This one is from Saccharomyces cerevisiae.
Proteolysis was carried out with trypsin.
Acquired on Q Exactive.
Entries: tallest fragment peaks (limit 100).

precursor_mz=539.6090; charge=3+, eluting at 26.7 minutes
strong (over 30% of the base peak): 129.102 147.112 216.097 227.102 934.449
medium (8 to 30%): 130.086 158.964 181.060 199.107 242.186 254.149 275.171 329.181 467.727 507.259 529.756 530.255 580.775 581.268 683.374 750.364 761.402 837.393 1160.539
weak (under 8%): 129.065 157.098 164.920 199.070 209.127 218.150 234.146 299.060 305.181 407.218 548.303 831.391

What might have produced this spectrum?
SQLKPEPSSDKDASK
ID confidence: secure
Close rivals: none

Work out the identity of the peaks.
y1-H2O: 129.102
y1-NH3: 130.086
y1: 147.112
b2-NH3: 199.070
int PE-CO: 199.107
b2: 216.097
int PE: 227.102
y2: 234.146
int LK: 242.186
y3: 305.181
b3: 329.181
y9(2+): 467.727
y5: 548.303
y11(2+): 580.775
b6: 683.374
y7: 750.364
y8: 837.393
y9: 934.449
y11: 1160.539

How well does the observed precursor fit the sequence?
The calculated m/z equals 539.6091; accordingly, the error equals -0.1 ppm.

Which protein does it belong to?
UBX domain-containing protein 3 (UBX3, Q12229), residues 348 to 362.

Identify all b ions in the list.
b2, b3 and b6.